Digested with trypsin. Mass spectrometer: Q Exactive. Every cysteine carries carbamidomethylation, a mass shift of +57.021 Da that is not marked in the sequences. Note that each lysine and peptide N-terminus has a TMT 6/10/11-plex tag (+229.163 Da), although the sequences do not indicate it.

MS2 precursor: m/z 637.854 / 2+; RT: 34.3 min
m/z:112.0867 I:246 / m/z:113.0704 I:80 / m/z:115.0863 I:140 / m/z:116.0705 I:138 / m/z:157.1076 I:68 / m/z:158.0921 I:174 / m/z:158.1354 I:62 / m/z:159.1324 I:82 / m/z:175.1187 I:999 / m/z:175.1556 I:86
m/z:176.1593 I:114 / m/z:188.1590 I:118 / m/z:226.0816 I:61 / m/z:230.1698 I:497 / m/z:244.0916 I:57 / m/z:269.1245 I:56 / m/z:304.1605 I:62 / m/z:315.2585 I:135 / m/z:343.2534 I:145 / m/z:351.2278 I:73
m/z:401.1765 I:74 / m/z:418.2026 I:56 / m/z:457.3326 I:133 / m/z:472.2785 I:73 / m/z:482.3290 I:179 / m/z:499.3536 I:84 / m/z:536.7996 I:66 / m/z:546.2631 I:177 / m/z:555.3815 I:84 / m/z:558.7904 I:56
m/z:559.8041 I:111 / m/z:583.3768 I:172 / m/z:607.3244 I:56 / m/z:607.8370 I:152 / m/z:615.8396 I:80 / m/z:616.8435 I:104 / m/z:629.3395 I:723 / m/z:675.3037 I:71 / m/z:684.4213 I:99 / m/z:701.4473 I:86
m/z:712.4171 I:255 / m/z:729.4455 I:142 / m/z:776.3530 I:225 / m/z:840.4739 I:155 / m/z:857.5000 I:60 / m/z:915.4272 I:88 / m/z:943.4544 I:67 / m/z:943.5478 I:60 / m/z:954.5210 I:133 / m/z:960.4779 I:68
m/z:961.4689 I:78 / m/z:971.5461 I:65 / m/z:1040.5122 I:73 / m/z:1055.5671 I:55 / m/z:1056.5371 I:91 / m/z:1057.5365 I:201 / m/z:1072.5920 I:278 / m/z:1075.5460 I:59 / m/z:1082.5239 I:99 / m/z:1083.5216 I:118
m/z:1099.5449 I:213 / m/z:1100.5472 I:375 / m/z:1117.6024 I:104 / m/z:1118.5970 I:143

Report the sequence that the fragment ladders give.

Given a precursor m/z of 637.854 and a charge of 2+, the neutral mass equals 1273.693 Da.

y ladder, starting at 19.018 for water plus a proton, read from the C-terminus:
y1 175.1187: +156.1009 = R
y2 304.1605: +129.0418 = E
y3 418.2026: +114.0421 = N
y4 546.2631: +128.0605 = Q
y5 675.3037: +129.0406 = E
y6 776.3530: +101.0493 = T
Between the last y ion and the whole peptide (MH+): 498.35 = possibly L/I + R, after taking off the terminal +229.16

From the N-terminus, the b series, with one proton (1.007) as its origin:
b1 343.2534: +342.2461 = L/I with the terminal +229.16
b2 499.3536: +156.1002 = R
b4 729.4455: +230.0919 = possibly E + T, or M + V
b5 857.5000: +128.0545 = Q
b6 971.5461: +114.0461 = N
Delta (MH+ - H2O - last b): 285.14 = possibly E + R, or V + W

Match: LRTEQNER, calculated mass 1273.694 Da. The masses do not tell L from I, so that choice is not read from the ladders.

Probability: 99%
What each peak is: 112.0867 immonium R-17; 157.1076 y1-18; 158.0921 y1-17; 175.1187 y1; 226.0816 int(NE-18); 230.1698 tag ion; 244.0916 int(NE); 304.1605 y2; 315.2585 a1; 343.2534 b1; 401.1765 y3-17; 418.2026 y3; 482.3290 b2-17; 499.3536 b2; 546.2631 y4; 583.3768 b3-17; 629.3395 parent-17^2; 675.3037 y5; 701.4473 a4; 712.4171 b4-17; 729.4455 b4; 776.3530 y6; 840.4739 b5-17; 857.5000 b5; 915.4272 y7-17; 943.5478 a6; 954.5210 b6-17; 971.5461 b6